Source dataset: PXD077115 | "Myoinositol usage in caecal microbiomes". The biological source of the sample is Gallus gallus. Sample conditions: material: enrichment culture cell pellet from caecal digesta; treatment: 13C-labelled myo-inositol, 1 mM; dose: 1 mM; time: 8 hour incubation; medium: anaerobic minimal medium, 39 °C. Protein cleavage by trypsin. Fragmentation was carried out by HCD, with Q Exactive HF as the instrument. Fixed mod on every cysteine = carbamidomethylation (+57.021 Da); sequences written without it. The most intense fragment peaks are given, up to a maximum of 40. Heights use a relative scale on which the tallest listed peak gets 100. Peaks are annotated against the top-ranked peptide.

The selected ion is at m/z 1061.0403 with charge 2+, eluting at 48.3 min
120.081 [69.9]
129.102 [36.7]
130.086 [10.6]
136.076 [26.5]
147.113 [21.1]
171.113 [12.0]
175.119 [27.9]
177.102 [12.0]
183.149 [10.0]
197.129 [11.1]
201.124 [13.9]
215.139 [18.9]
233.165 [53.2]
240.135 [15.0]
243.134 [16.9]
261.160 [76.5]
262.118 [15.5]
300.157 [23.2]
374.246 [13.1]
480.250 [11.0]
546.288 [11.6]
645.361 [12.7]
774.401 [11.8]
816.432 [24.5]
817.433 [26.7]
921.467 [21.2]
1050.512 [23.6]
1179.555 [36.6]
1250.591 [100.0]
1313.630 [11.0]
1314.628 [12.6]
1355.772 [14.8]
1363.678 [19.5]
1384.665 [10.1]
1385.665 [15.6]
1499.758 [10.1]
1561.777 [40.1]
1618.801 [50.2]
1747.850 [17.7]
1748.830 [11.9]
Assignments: {"175.119": "y1 +R", "546.288": "y4 +ELE", "645.361": "y5 +V", "774.401": "y6 +E", "921.467": "y7 +F", "1050.512": "y8 +E", "1179.555": "y9 +E", "1250.591": "y10 +A", "1363.678": "y11 +I", "1561.777": "y13 +PT", "1618.801": "y14 +G", "1747.850": "y15 +E", "261.160": "b2 +LF", "374.246": "b3 +L", "233.165": "a2", "197.129": "TI-H2O internal", "215.139": "TI internal", "243.134": "LE internal", "300.157": "LEG internal", "120.081": "F immonium"}
Peptide: LFLEGPTIAEEFEVELER (99%)
PTMs: none; Calculated mass: 2120.0678 Da; Precursor mass error: -0.8 ppm; Share of listed intensity explained: 67%; Bonds covered: 13 of 17; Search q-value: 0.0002; Protein: Pyruvate carboxylase (PYC, Q8JHF6); Position in protein: 1037-1054